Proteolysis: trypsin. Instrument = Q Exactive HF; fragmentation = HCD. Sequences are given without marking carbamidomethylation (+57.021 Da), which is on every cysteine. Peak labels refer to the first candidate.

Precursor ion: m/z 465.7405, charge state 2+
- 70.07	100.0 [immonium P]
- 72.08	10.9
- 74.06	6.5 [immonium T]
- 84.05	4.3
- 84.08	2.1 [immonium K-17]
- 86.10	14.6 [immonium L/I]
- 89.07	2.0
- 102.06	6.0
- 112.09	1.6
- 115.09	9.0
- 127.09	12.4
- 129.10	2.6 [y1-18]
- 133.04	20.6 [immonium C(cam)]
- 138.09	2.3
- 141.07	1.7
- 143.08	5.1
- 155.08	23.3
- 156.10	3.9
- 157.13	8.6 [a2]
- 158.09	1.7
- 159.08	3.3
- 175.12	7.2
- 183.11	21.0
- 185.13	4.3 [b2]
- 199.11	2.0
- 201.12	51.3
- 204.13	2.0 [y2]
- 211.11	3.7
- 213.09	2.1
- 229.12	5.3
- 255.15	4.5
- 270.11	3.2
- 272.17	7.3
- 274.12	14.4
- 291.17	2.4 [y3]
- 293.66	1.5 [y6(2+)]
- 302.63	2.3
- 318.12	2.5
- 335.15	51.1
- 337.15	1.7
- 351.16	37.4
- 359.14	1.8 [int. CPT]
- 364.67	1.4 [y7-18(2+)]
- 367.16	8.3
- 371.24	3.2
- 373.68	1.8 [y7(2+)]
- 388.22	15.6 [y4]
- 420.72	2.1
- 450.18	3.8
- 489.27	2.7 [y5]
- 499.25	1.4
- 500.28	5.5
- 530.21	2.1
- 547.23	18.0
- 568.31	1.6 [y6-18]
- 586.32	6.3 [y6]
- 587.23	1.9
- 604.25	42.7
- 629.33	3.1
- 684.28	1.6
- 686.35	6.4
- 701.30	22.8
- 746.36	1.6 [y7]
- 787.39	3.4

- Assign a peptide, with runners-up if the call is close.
  LACPTPSGK
ID confidence: very likely
Likely interfering peptide: EVPGPDCR, 2+, precursor 465.21. Ions: 175.12 [y1], 229.12 [b2], 335.15 [y2], 450.18 [y3], 547.23 [y4], 604.25 [y5], 701.30 [y6]